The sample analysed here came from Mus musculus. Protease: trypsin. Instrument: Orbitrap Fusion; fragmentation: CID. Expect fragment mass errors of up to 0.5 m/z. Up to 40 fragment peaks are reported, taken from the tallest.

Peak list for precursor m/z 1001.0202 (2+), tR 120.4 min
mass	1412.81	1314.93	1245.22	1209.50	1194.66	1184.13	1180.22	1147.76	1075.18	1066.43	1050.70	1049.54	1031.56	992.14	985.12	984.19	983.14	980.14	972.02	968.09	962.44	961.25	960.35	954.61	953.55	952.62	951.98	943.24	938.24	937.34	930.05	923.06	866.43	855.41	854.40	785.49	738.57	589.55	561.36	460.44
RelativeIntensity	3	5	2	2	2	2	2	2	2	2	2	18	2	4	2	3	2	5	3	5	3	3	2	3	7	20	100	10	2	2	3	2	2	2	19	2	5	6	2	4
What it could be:
1) (+229.16)-TEEPVS(+79.97)PLTAYQK(+229.16) (0.98)
Formula: C81[13C]8H144N17[15N]2O30P; Calculated monoisotopic mass: 2000.0273 Da; Mass error: -0.7 ppm; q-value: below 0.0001; Source protein: Ankyrin-3 (Ank3, G5E8K5); Precursor neutral mass: 2000.026 Da; Order not shown by the fragments: T1-E2, P4-V5, S6-T9, A10-K13
Identified fragments:
460.44	b2
561.36	a3
589.55	b3
738.57	y4
785.49	b5
854.40	b6-H3PO4
855.41	b6-H3PO4 isotope
951.98	precursor-H3PO4++
952.62	y6 or b6
992.14	precursor-H2O++
1049.54	b7 or y7
1314.93	y10-H3PO4
1412.81	y10